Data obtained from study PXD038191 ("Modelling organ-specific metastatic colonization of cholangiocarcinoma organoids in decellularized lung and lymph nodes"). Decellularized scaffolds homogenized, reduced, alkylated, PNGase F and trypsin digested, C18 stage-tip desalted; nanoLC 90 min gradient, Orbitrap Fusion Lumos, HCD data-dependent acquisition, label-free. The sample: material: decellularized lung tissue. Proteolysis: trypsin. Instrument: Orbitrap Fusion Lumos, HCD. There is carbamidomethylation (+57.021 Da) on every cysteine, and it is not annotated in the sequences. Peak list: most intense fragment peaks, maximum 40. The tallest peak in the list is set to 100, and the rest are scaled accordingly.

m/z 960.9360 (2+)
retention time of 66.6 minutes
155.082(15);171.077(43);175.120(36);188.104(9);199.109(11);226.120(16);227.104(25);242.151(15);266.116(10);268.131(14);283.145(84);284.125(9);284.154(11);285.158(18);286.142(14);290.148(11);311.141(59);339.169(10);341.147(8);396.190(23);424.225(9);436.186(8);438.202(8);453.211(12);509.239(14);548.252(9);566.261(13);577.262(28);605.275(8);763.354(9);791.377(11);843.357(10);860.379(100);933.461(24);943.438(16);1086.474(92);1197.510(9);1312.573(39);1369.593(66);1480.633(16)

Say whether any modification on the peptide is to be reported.
Yes. To be listed: deamidation on Q12.

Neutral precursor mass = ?
1919.857 Da, where the mass equals 2 times (m/z − 1.00728).

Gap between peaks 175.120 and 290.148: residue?
Subtraction gives 115.028, which matches the residue mass of aspartate (D) (115.027).

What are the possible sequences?
FYLQGPEPEPGQ[+0.9840]GTEDR [95%]

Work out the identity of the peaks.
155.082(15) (int GP);171.077(43) (?);175.120(36) (y1);188.104(9) (?);199.109(11) (int PE-28);226.120(16) (?);227.104(25) (int PE);242.151(15) (int LQ);266.116(10) (int GPE-18);268.131(14) (?);283.145(84) (a2);284.125(9) (int GPE);284.154(11) (?);285.158(18) (?);286.142(14) (?);290.148(11) (y2);311.141(59) (b2);339.169(10) (?);341.147(8) (int PGQ[+0.9840]G);396.190(23) (?);424.225(9) (b3);436.186(8) (?);438.202(8) (?);453.211(12) (?);509.239(14) (?);548.252(9) (?);566.261(13) (?);577.262(28) (y5);605.275(8) (?);763.354(9) (?);791.377(11) (?);843.357(10) (y8-17);860.379(100) (y8);933.461(24) (?);943.438(16) (?);1086.474(92) (y10);1197.510(9) (y11-18);1312.573(39) (y12);1369.593(66) (y13);1480.633(16) (y14-17)

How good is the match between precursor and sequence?
A theoretical m/z of 960.9341 puts the error at +1.9 ppm.

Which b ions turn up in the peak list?
b2 and b3.